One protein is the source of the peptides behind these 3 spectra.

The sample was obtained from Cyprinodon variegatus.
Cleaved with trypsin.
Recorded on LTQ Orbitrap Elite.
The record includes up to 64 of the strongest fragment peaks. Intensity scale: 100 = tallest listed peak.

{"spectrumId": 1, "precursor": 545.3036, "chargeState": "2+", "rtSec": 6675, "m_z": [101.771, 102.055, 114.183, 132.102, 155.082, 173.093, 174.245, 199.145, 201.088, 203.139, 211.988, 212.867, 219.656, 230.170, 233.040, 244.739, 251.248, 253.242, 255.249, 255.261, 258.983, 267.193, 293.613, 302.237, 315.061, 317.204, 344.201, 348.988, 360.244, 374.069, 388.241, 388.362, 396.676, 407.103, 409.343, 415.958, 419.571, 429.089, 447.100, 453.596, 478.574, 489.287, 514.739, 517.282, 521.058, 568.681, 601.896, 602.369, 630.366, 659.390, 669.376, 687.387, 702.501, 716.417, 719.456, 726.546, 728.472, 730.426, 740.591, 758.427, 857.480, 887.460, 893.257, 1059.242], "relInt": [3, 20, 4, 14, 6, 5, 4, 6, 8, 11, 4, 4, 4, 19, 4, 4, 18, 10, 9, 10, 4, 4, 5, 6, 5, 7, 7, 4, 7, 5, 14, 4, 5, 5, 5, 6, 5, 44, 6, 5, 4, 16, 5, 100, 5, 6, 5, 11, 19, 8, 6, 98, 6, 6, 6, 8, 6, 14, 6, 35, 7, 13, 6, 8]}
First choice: [TMT6plex]-SAEIGAEAL
Match confidence: 99%
Other contenders: none found
Peak labels: 102.055 E immonium, 132.102 y1, 173.093 AE-CO internal, 201.088 AE internal, 203.139 y2, 230.170 intact tag, 317.204 b1, 360.244 a2, 388.241 b2, 489.287 a3, 517.282 b3, 602.369 a4, 630.366 b4, 659.390 a5, 669.376 b5-H2O, 687.387 b5, 730.426 a6, 758.427 b6, 887.460 b7

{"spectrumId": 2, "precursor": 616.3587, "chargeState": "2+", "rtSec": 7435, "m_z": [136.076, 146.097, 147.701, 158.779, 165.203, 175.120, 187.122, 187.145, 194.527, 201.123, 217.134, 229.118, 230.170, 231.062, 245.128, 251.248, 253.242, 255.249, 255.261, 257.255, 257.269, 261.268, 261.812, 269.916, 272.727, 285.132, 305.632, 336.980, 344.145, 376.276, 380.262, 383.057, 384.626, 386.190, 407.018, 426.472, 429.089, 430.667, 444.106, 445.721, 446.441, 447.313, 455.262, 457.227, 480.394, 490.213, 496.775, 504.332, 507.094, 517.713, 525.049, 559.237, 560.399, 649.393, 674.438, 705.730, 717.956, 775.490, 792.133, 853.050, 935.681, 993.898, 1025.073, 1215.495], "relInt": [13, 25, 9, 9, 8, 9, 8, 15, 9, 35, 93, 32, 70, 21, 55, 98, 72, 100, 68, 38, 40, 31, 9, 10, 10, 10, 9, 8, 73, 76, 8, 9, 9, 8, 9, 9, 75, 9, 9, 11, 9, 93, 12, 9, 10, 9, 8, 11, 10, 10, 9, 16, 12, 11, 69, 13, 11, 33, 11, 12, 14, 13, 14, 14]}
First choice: IDDLTGGLAK[TMT6plex]
Match confidence: 99%
Other contenders: none found
Peak labels: 201.123 a2, 229.118 b2, 230.170 intact tag, 344.145 b3, 376.276 y1, 447.313 y2, 457.227 b4, 560.399 y3, 674.438 y5, 775.490 y6

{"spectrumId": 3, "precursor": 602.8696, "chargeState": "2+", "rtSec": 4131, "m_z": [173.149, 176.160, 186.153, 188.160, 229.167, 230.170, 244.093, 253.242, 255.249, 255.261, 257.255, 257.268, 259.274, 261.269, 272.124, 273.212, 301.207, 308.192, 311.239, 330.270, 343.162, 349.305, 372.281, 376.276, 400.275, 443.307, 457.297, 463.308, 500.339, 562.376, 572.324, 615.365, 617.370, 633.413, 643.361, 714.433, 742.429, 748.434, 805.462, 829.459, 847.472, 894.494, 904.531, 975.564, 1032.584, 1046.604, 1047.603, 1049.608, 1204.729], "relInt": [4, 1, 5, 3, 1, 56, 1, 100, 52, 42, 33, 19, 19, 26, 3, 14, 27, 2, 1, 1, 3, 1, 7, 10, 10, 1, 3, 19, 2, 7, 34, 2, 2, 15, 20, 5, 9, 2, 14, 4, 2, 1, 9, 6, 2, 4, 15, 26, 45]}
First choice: [TMT6plex]-AVGDAVSK[TMT6plex]
Match confidence: 99%
Other contenders: none found
Peak labels: 230.170 intact tag, 244.093 GDA internal, 272.124 VGD internal, 273.212 a1, 301.207 b1, 343.162 VGDA internal, 372.281 a2, 376.276 y1, 400.275 b2, 457.297 b3, 463.308 y2, 562.376 y3, 572.324 b4, 615.365 a5, 633.413 y4, 643.361 b5, 714.433 a6, 742.429 b6, 748.434 y5, 805.462 y6, 829.459 b7, 904.531 y7, 1204.729 p

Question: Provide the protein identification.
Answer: Hemoglobin subunit alpha-A (A0A3Q2D3G2).

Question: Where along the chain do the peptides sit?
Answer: SAEIGAEAL (22-30), AVGDAVSK (67-74), IDDLTGGLAK (75-84).

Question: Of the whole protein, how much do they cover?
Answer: A total of 27 of 143 residues (19%).